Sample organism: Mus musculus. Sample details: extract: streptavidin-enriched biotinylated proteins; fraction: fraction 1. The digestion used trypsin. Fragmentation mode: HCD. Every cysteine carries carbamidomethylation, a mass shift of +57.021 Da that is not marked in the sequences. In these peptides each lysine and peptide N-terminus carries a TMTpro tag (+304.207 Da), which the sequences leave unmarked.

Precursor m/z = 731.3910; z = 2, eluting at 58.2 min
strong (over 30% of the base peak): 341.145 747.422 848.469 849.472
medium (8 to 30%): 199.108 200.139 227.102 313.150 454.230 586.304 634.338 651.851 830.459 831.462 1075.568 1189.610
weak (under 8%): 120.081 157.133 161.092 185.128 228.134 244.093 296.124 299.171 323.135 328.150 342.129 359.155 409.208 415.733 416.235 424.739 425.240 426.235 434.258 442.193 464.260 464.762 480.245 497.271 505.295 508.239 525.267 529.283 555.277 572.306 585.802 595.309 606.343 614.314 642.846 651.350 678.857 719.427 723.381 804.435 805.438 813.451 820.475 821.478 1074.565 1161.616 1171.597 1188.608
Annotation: 161.09 y2 | 614.31 y6 | 434.26 b1 | 505.30 b2 | 634.34 b3 | 747.42 b4 | 848.47 b5 | 1074.57 b7 | 1188.61 b8 | 830.46 b5-H2O | 606.34 a3 | 719.43 a4 | 820.48 a5 | 299.17 internal NIA | 323.14 internal PEN-H2O | 328.15 internal TPE | 341.15 internal PEN | 442.19 internal TPEN | 454.23 internal PENI | 525.27 internal PENIA
Rank 1: EAELTPENIAA
Posterior probability: 99%
Runners-up: none
Error: -0.6 ppm
Explained intensity: 46%
Cleavages seen: 8 of 10
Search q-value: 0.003
Neutral mass: 1460.767 Da
Peptide ends: one end was not made by the enzyme
Residues the ladder does not order: P6-E7